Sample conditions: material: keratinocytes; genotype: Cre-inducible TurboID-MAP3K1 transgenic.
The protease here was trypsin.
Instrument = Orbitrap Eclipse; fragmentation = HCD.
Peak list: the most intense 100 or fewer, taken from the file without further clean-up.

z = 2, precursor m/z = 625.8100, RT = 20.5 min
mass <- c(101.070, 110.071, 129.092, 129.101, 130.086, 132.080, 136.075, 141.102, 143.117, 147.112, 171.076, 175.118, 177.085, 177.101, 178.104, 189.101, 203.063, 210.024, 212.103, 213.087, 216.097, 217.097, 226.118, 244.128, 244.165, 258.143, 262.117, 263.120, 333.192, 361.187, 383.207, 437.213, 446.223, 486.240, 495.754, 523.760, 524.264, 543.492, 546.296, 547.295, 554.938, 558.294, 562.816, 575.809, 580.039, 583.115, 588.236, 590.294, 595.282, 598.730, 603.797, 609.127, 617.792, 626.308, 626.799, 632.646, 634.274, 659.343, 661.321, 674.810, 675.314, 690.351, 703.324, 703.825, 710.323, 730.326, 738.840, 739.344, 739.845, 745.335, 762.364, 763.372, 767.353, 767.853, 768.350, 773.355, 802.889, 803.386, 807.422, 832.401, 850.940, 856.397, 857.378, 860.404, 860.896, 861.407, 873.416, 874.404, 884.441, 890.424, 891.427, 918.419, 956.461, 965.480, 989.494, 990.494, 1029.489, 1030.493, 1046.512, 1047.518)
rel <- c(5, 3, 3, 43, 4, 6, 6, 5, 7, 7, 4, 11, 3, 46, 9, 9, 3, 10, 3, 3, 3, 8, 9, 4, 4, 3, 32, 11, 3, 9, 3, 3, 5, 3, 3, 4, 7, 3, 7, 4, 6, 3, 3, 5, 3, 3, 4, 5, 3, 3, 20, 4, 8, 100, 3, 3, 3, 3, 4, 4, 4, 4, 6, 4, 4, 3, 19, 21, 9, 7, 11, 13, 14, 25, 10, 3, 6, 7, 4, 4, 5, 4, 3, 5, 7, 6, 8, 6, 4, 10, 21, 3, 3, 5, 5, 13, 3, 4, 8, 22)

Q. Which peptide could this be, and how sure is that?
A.
  [Carbamidomethyl]-FGVQTDRQDK | 0.85

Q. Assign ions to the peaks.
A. 101.070 [immonium Q], 129.101 [y1-H2O], 130.086 [y1-NH3], 147.112 [y1], 177.101 [a1], 178.104 [a1 M+1], 244.128 [y2-H2O], 262.117 [b2], 263.120 [b2 M+1], 333.192 [a3], 361.187 [b3], 437.213 [y7-NH3(2+)], 486.240 [b8-H2O(2+)], 523.760 [y9(2+)], 546.296 [y4], 547.295 [y4 M+1], 590.294 [b5], 661.321 [y5], 745.335 [y6-NH3], 762.364 [y6], 873.416 [y7-NH3], 890.424 [y7], 989.494 [y8], 1029.489 [y9-NH3], 1030.493 [y9-NH3 M+1], 1046.512 [y9]

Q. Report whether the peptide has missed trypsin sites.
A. 1 left uncut: after R7.

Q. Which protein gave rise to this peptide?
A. Src substrate cortactin (Cttn, Q60598), residues 236 to 245.

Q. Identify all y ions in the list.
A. y1, y4, y5, y6, y7, y8 and y9.